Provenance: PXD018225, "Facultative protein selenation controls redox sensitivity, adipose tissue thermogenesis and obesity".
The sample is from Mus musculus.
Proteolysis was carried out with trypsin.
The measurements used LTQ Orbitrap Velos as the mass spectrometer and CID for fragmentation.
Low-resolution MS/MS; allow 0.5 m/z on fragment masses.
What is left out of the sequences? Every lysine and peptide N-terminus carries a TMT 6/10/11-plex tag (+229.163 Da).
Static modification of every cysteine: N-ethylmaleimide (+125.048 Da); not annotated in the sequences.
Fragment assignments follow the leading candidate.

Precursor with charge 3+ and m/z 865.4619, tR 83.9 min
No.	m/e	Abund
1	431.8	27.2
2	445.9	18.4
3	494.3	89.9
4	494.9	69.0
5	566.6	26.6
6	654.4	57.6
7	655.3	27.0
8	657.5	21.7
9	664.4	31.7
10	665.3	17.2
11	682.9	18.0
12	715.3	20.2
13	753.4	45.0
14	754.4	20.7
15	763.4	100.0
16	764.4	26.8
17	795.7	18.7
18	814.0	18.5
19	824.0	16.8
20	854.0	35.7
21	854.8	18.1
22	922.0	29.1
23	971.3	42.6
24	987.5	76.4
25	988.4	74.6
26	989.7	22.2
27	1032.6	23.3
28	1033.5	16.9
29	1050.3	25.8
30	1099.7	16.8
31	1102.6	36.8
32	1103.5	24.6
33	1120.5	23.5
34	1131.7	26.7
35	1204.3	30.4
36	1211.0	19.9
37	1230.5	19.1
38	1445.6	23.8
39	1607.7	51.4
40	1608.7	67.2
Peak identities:
654.4 y5+
753.4 y6+
445.9 y7++
987.5 y8+
494.3 y8++
1102.6 y9+
1230.5 y10+
1445.6 y12+
664.4 b4+
763.4 b5+
431.8 b6++
682.9 b11++
1607.7 b13+
971.3 b16++
1211.0 b20++
657.5 y11-H2O++
1032.6 b8-H2O+
1131.7 b9-H2O+
795.7 b13-H2O++
655.3 y5+ iso1
665.3 b4+ iso1
754.4 y6+ iso1
764.4 b5+ iso1
1033.5 b8-H2O+ iso1
1103.5 y9+ iso1
Best hit: VSTFVVSTVNTQDPHVNAFFR
ID confidence: 0.99
Also possible: none in contention
Calculated monoisotopic mass: 2593.3492 Da | Mass error: +5.7 ppm | Matched intensity: 64% | Backbone bonds with an ion: 11 of 20 | Observed mass: 2593.364 Da | Order taken from the database: V1-F4, S7-V9, N10-T11, N17-F20